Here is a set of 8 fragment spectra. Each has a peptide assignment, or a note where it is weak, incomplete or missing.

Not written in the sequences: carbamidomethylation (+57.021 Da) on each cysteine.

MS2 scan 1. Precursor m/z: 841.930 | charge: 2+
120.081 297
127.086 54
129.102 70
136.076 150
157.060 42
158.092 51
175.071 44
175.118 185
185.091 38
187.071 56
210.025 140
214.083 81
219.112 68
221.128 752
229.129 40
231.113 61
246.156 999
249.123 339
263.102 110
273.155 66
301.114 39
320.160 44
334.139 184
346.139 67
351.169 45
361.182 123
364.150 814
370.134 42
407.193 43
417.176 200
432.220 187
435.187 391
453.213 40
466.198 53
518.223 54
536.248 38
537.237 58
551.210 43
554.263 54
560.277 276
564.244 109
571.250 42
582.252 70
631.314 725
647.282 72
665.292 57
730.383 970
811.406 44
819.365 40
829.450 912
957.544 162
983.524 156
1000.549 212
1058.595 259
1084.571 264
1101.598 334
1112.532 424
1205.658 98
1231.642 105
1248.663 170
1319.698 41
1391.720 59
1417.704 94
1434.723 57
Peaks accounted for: imm. F at 120.08 | y1-NH3 at 158.09 | y1 at 175.12 | DA internal at 187.07 | AF internal at 219.11 | a2 at 221.13 | y2-NH3 at 229.13 | b2-H2O at 231.11 | y2 at 246.16 | b2 at 249.12 | FD internal at 263.10 | TK(+43.01) internal at 273.16 | AFT internal at 320.16 | FDA internal at 334.14 | b3-H2O at 346.14 | y3 at 361.18 | b3 at 364.15 | a4 at 407.19 | b4-H2O at 417.18 | y4 at 432.22 | b4 at 435.19 | a5 at 554.26 | y5 at 560.28 | b5-H2O at 564.24 | b5 at 582.25 | y6 at 631.31 | b6-H2O at 665.29 | y7 at 730.38 | y8 at 829.45 | y9-NH3 at 983.52 | y9 at 1000.55 | y10-NH3 at 1084.57 | y10 at 1101.60 | y11-NH3 at 1231.64 | y11 at 1248.66 | y12 at 1319.70 | y13-NH3 at 1417.70 | y13 at 1434.72
Possible peptides:
1. TFDAFTK(+43.01)VVAQADAR - 90%
Theoretical neutral mass: 1681.8424 Da
Intensity explained: 81%

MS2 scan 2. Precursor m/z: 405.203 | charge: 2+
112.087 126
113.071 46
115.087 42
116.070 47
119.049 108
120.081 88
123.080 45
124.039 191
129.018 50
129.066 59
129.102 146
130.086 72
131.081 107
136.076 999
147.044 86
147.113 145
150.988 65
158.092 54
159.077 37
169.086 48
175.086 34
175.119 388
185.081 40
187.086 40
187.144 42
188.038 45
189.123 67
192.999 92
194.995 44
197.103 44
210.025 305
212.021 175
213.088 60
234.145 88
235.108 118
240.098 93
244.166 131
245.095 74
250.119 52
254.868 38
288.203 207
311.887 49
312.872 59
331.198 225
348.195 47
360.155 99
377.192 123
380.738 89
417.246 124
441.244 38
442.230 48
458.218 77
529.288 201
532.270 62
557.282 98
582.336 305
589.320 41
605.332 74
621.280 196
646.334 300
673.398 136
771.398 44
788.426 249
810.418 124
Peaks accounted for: imm. R-NH3 at 112.09 | imm. Y at 136.08 | y2 at 189.12 | b3 at 377.19 | GRPM(+15.99) internal at 458.22 | b5-CH4SO at 557.28 | y6-CH4SO at 582.34 | y5 at 589.32 | b5 at 621.28 | y6 at 646.33
Possible peptides:
1. YGRPM(+15.99)LG - 60%

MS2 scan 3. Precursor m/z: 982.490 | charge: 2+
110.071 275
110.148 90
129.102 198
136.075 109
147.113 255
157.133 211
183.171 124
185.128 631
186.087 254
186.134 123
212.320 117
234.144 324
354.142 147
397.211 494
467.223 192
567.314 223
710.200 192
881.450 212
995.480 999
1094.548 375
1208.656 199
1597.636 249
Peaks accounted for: y1-H2O at 129.10 | imm. Y at 136.08 | y1 at 147.11 | a2 at 157.13 | b2 at 185.13 | AN internal at 186.09 | b2 isotope at 186.13 | y2 at 234.14 | y3 at 397.21 | b5-NH3 at 467.22 | y5 at 567.31 | y10 at 995.48 | y11 at 1094.55
Possible peptides:
1. ALANNADSLVNGAAN(+0.98)AVYSK - 75%
2. ALANNADSLVN(+0.98)GAANAVYSK - 15%
The site of the modification is ambiguous.

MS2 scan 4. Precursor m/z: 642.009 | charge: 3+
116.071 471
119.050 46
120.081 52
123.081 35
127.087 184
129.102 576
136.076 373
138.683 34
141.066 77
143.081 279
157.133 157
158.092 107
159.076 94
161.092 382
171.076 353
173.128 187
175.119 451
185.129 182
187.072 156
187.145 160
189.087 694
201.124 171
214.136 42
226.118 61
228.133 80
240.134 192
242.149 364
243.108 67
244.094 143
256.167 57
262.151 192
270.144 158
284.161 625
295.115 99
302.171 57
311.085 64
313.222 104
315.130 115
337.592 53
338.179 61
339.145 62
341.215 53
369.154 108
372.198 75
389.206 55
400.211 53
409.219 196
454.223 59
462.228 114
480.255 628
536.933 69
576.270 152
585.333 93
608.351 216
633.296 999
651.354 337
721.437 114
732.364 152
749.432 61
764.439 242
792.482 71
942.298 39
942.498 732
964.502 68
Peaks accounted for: imm. Y at 136.08 | AA internal at 143.08 | AI-CO internal at 157.13 | y1-NH3 at 158.09 | a2 at 161.09 | b2-H2O at 171.08 | LS-CO internal at 173.13 | y1 at 175.12 | AI internal at 185.13 | b2 at 189.09 | LS internal at 201.12 | NE internal at 244.09 | b3-H2O at 284.16 | b3 at 302.17 | NEA internal at 315.13 | y2 at 338.18 | b4 at 389.21 | y3 at 409.22 | y4 at 480.26 | y5 at 651.35 | y6 at 764.44 | b9-H2O at 942.50
Possible peptides:
1. STLSTVEKNEAIK(+43.01)AAYR - 50%
2. STLSTVEK(+43.01)NEAIKAAYR - 40%
The site of the modification is ambiguous.
Species: Synechococcus sp.

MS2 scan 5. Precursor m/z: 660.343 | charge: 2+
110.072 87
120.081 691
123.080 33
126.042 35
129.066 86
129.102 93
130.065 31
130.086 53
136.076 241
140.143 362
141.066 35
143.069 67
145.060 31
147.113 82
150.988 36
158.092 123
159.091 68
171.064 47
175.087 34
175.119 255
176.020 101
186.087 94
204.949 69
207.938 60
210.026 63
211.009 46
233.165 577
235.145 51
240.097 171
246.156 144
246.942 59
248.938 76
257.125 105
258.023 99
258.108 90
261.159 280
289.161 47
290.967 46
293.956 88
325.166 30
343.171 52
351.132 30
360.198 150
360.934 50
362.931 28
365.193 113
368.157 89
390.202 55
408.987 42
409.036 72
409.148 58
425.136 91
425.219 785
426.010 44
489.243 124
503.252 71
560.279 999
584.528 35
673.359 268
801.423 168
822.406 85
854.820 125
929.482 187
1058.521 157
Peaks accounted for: imm. F at 120.08 | y1-NH3 at 158.09 | y1 at 175.12 | AN internal at 186.09 | a2 at 233.17 | EQ-H2O internal at 240.10 | QQ internal at 257.13 | EQ internal at 258.11 | b2 at 261.16 | y2 at 289.16 | y3-NH3 at 343.17 | y3 at 360.20 | b3 at 390.20 | y4 at 489.24 | y5 at 560.28 | y6 at 673.36 | y7 at 801.42 | y8 at 929.48 | y9 at 1058.52
Possible peptides:
1. FLEQQIAEANR at M+1 - 99%
Theoretical neutral mass: 1317.6677 Da
Intensity explained: 53%

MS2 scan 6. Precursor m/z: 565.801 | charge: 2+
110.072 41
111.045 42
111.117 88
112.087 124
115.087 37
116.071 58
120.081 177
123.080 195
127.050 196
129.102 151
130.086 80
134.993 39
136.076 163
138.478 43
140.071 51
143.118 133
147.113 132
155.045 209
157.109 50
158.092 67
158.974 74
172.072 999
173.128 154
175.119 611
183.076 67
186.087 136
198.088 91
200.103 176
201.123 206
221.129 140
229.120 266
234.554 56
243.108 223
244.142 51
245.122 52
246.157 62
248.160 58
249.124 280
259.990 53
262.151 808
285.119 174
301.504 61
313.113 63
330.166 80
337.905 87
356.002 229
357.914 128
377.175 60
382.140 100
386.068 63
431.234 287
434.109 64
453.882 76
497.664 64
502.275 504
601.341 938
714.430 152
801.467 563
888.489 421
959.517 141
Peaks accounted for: imm. R-NH3 at 112.09 | b2-NH3 at 155.05 | y1-H2O at 157.11 | y1-NH3 at 158.09 | b2 at 172.07 | SI-CO internal at 173.13 | y1 at 175.12 | NA internal at 186.09 | SI internal at 201.12 | b3 at 243.11 | y2 at 246.16 | b4-NH3 at 313.11 | y4 at 431.23 | y5 at 502.28 | y6 at 601.34 | y7 at 714.43 | y8 at 801.47 | y9 at 888.49 | y10 at 959.52
Possible peptides:
1. GNASSIVANAAR - 99%
Theoretical neutral mass: 1129.5840 Da
Intensity explained: 54%

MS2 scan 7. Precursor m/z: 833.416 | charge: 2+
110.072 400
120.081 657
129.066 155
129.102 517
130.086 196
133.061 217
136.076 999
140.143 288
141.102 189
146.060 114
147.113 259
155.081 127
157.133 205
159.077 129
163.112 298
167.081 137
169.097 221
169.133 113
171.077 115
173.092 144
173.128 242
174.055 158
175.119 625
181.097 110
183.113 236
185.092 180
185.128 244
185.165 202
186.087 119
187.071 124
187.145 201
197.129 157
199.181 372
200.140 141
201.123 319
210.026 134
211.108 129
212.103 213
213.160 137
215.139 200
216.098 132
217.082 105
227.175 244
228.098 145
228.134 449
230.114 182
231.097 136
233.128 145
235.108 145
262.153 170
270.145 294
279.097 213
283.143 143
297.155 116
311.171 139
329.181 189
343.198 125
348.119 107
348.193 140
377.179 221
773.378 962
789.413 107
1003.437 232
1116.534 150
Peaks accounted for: imm. F at 120.08 | a2 at 173.13 | y1 at 175.12 | b2-H2O at 183.11 | b2 at 201.12 | b3-H2O at 270.15 | SFL internal at 348.19 | y3 at 377.18 | y7 at 773.38 | y9 at 1003.44
Possible peptides:
1. VTSFLLDDPAIDSDR at M+2 - 80%

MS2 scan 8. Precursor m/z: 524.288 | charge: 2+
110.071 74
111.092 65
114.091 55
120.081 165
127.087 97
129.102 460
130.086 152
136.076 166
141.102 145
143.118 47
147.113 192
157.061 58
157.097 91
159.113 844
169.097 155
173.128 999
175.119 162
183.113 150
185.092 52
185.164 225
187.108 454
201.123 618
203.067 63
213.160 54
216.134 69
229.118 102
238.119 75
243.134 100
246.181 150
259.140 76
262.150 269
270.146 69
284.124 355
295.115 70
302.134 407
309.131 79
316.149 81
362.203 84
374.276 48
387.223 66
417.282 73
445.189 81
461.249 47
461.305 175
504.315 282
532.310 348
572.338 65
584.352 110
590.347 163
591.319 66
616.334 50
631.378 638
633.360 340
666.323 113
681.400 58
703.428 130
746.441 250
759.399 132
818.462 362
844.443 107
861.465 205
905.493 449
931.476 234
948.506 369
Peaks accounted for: y1-H2O at 129.10 | y1-NH3 at 130.09 | y1 at 147.11 | a2 at 159.11 | b2-H2O at 169.10 | b2 at 187.11 | y2 at 246.18 | b3-H2O at 284.12 | b3 at 302.13 | SDL internal at 316.15 | y3 at 417.28 | SDLE internal at 445.19 | y4 at 504.32 | y5-NH3 at 616.33 | y5 at 633.36 | y6 at 746.44 | y7-NH3 at 844.44 | y7 at 861.47 | y8-NH3 at 931.48 | y8 at 948.51
Possible peptides:
1. VSDLESK(+43.01)VK - 85%
Theoretical neutral mass: 1046.5608 Da
Intensity explained: 42%
Species: Synechococcus sp.

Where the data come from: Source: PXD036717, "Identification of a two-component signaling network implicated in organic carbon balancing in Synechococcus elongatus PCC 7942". The sample analysed here came from Synechococcus elongatus PCC 7942 = FACHB-805. The study looks for two-component signaling proteins in Synechococcus elongatus PCC 7942 that may sense sugar or energy status, using a strain engineered to export sucrose (CscB-SPS). Proximity labeling with APEX2 fused to RpaA, CikB, ManS or NblS mapped the protein interactors of each factor against the parent strain without the fusion. The runs here are combined search outputs for each bait-versus-control comparison. APEX2 proximity labeling with biotin phenol and H2O2, streptavidin enrichment, SDS-PAGE, in-gel trypsin digestion; nanoLC C18 with Easy-nLC 1000, Q Exactive, top-15 DDA with HCD. Protein cleavage by trypsin. Acquisition was done on Q Exactive. Charge deconvolution was applied to those fragments whose charge was readable.